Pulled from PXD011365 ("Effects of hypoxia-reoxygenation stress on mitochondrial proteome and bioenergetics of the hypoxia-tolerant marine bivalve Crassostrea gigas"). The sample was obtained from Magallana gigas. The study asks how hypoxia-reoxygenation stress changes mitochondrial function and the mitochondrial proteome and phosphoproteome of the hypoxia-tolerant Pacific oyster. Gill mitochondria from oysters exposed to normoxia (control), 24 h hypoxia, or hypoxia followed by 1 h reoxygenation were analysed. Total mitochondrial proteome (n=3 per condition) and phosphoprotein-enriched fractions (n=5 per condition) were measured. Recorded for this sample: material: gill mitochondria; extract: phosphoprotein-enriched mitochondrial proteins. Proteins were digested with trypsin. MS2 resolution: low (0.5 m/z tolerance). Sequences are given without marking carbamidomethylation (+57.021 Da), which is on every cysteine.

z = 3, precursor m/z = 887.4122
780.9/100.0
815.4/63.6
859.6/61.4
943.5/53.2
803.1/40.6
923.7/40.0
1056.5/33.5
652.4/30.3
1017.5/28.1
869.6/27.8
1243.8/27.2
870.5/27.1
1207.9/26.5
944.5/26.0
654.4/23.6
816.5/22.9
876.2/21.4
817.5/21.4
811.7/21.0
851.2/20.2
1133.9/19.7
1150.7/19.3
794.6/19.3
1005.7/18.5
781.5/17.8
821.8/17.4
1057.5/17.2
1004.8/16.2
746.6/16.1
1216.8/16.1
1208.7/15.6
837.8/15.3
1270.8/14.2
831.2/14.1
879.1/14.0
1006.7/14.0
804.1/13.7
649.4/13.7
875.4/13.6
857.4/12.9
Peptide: FVDMRPWDQSNDLLQYEQGYR
Match confidence: 90%
Error: +0.8 ppm
Intensity explained: 48%
Cleavages seen: 8 of 20
Neutral mass: 2659.215 Da
Order not fixed by the main ion series: F1-V2, D3-R5, P6-L13, E17-Q18, G19-Y20
Marked peaks:
b5 649.4
y5 652.4
b12(2+) or b6 746.6
b13(2+) 803.1
y6 815.4
y6 M+1 816.5
b14(2+) 859.6
b15(2+) 923.7
y7 943.5
y7 M+1 944.5
y8 1056.5
y8 M+1 1057.5
b18(2+) 1133.9
y19(2+) 1207.9
b20(2+) 1243.8